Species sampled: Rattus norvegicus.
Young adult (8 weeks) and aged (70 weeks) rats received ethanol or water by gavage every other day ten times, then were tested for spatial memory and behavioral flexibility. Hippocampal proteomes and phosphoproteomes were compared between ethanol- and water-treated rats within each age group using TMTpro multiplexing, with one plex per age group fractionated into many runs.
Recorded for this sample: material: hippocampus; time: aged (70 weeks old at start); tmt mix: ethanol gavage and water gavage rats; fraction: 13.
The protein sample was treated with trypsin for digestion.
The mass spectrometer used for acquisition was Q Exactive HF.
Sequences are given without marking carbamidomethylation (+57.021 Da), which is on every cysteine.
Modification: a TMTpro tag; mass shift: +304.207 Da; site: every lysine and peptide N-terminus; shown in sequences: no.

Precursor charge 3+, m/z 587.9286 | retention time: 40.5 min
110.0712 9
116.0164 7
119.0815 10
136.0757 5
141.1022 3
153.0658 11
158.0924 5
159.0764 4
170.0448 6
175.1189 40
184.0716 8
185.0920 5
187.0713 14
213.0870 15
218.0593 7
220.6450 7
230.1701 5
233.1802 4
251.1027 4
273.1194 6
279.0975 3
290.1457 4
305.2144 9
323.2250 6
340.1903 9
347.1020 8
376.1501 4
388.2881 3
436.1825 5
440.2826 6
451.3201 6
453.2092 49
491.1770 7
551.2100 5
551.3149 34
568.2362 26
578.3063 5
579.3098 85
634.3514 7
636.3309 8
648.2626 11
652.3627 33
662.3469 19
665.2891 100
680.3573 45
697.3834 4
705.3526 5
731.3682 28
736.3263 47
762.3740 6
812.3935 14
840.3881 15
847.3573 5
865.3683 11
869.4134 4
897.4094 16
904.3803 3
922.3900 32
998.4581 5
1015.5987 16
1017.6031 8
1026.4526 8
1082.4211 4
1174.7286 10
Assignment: Q(-nh3)YTCGEAPDYDR (0.75)
Precursor neutral mass: 1760.764 Da
Explained peaks:
136.0757: Y immonium
158.0924: y1-NH3
159.0764: int GE-CO
175.1189: y1
185.0920: int PD-CO
187.0713: int GE
213.0870: int PD
218.0593: int CG
251.1027: int DY-CO
273.1194: y2-NH3
279.0975: int DY
290.1457: y2
305.2144: tag ion
347.1020: int CGE
376.1501: int PDY
436.1825: y3-NH3
453.2092: y3
491.1770: int PDYD
551.2100: y4-NH3
551.3149: a2
568.2362: y4
579.3098: b2
648.2626: y5-NH3
652.3627: a3
662.3469: b3-H2O
665.2891: y5
680.3573: b3
736.3263: y6
812.3935: a4
840.3881: b4
847.3573: y7-H2O
865.3683: y7
869.4134: a5
897.4094: b5
904.3803: y8-H2O
922.3900: y8
998.4581: a6
1026.4526: b6
1082.4211: y9